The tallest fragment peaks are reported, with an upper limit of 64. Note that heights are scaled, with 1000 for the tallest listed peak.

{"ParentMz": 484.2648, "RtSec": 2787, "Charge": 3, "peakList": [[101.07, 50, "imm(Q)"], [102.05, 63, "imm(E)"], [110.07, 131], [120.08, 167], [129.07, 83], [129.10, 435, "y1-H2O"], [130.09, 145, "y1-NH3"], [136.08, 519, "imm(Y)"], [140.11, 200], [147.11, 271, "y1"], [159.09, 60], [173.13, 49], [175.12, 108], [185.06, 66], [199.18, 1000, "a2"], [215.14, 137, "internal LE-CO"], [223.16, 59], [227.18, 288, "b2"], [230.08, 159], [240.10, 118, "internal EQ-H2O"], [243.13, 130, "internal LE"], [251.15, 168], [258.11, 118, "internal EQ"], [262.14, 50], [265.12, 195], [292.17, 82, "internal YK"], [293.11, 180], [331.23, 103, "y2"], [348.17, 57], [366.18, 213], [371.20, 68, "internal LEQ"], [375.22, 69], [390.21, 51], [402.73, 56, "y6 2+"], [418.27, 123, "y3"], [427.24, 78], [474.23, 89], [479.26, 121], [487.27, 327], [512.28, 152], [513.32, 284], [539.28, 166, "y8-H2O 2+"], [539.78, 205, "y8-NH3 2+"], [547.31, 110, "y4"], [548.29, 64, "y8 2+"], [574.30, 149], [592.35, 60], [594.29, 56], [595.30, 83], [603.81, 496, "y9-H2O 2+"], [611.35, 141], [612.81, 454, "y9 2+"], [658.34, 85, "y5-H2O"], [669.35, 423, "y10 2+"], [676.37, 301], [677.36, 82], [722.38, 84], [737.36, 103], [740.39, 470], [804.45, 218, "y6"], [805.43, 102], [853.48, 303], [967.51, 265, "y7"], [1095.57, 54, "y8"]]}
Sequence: LLEQYKEESK[Propionyl]K
Probability correct: 90%
PTMs: propionylation on K10
Formula: C65H107N15O22
Calculated mass: 1449.7715 Da
Precursor error: +0.7 ppm
Bonds covered: 9 of 10
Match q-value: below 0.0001
Species: Homo sapiens

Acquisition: The study's record names Escherichia coli and Homo sapiens. The sample: strain: A549; material: cells; treatment: no fixation; dose: 1 mM labeling reagent; time: 30 min labeling; medium: Ham's F-12K with 10% FBS. The proteins were cleaved with trypsin. These are HCD spectra acquired on Orbitrap Eclipse.